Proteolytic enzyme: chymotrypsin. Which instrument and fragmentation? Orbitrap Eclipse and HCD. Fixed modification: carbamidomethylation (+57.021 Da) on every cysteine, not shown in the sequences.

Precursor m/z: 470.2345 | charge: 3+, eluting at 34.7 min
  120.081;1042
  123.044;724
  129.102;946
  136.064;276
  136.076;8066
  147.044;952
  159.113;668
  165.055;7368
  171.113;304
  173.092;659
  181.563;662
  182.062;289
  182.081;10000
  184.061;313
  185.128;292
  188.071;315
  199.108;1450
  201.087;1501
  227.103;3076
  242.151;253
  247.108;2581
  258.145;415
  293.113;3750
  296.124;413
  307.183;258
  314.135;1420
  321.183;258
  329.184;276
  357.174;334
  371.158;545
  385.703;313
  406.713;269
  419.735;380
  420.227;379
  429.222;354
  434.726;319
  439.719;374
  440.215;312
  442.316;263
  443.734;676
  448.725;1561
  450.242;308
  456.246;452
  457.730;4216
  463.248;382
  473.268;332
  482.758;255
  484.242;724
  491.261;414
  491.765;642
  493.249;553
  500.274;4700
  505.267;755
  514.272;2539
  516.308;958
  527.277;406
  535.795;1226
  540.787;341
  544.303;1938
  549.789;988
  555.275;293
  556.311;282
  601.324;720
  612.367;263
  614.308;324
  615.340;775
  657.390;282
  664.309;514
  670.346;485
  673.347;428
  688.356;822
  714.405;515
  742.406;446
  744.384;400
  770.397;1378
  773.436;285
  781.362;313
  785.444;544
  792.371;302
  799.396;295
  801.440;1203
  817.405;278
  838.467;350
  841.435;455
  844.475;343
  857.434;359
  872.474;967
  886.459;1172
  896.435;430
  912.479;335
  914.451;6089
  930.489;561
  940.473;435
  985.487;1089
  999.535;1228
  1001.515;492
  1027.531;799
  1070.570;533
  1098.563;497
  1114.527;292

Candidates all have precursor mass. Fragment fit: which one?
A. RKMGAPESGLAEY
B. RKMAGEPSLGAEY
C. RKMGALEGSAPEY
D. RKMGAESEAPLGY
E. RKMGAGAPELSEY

A

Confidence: very strong, 99%
Peak assignments: 182.081 (y1); 136.076 (imm Y); 914.451 (b9); 457.730 (b9++); 293.113 (y2-H2O); 227.103 (int. PE); 514.272 (b10++); 544.303 (b5); 448.725 (b9-H2O++); 201.087 (int. AE); 199.108 (int. PE-CO); 314.135 (int. PES); 770.397 (b7); 886.459 (a9); 549.789 (b11++); 516.308 (a5); 1027.531 (b10); 505.267 (b10-H2O++); 484.242 (int. PESGL); 173.092 (int. AE-CO); 371.158 (int. PESG); 1098.563 (b11); 456.246 (b4-NH3); 742.406 (a7); 896.435 (b9-H2O); 258.145 (int. SGL); 296.124 (int. PES-H2O); 527.277 (b5-NH3); 857.434 (b8); 429.222 (b8++); 540.787 (b11-H2O++); 473.268 (b4); 614.308 (b12++); 385.703 (b7++); 171.113 (int. GL); 555.275 (int. PESGLA); 185.128 (int. LA); 329.184 (int. SGLA); 321.183 (b6++); 242.151 (int. GLA)